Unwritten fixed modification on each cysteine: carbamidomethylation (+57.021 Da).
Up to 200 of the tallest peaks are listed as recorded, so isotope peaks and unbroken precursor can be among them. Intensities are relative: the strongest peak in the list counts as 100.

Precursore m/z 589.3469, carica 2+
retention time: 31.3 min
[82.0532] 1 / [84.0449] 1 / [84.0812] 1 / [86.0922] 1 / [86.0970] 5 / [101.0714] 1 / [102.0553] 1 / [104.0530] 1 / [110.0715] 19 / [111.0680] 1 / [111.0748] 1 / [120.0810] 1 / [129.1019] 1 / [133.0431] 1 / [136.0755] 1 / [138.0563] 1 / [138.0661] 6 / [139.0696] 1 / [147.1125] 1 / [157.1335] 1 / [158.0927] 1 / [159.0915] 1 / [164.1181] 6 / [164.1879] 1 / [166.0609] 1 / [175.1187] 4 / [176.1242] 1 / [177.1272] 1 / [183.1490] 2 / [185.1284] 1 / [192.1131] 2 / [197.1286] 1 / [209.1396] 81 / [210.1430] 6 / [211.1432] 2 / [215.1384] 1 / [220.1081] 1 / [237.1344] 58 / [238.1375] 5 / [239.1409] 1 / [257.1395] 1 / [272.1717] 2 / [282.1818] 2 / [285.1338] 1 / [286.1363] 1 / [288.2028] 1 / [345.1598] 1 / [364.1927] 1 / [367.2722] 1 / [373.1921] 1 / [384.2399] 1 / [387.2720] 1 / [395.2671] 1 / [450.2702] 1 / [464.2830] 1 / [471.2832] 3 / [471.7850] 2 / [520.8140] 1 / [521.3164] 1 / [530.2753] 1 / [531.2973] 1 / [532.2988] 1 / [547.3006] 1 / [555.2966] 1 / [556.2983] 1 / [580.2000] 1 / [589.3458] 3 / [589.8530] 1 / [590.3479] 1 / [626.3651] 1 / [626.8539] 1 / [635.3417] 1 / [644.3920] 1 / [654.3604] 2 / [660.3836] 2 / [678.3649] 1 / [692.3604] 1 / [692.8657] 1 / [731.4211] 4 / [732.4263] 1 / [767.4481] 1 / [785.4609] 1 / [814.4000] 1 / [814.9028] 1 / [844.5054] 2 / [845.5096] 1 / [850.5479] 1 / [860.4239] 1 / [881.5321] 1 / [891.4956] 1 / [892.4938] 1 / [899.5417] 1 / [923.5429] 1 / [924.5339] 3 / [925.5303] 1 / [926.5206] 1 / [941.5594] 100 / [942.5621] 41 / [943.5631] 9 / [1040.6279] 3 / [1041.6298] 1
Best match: HVPLALCVLR
Confidence in the match: very high, 99%
Modifications: only the fixed ones | Chemical formula: C53H92N16O12S | Theoretical neutral mass: 1176.6801 Da | Error: -0.8 ppm | Intensity explained: 90% | Bonds covered: 9 of 9 | Taxon: Homo sapiens | Order not shown by the fragments: none
Peak annotations: 86.0970 L/I immonium | 110.0715 H immonium | 111.0748 H immonium isotope | 133.0431 C(cam) immonium | 157.1335 int LA-28 | 158.0927 y1-17 | 175.1187 y1 | 176.1242 y1 isotope | 183.1490 int PL-28 | 185.1284 int LA | 197.1286 int VP | 209.1396 a2 | 210.1430 a2 isotope | 211.1432 int PL | 237.1344 b2 | 238.1375 b2 isotope | 239.1409 b2 2nd isotope | 282.1818 int PLA | 288.2028 y2 | 345.1598 int ALC | 373.1921 int LCV | 387.2720 y3 | 395.2671 int PLAL | 471.2832 y8^2 | 471.7850 y8^2 isotope | 520.8140 y9^2 | 521.3164 y9^2 isotope | 530.2753 y4-17 | 547.3006 y4 | 555.2966 int PLALC | 556.2983 int PLALC isotope | 589.3458 p^2 | 589.8530 p^2 isotope | 654.3604 int PLALCV | 660.3836 y5 | 731.4211 y6 | 732.4263 y6 isotope | 844.5054 y7 | 845.5096 y7 isotope | 924.5339 y8-17 | 925.5303 y8-17 isotope | 941.5594 y8 | 942.5621 y8 isotope | 943.5631 y8 2nd isotope | 1040.6279 y9 | 1041.6298 y9 isotope

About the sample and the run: The sample derives from Homo sapiens. Experimental condition: run type: fraction series; strain: Hep3B; material: cells; health: hepatocellular carcinoma; method: Q Exactive, data-dependent LC-MS/MS; fraction: fraction 18. These are HCD spectra.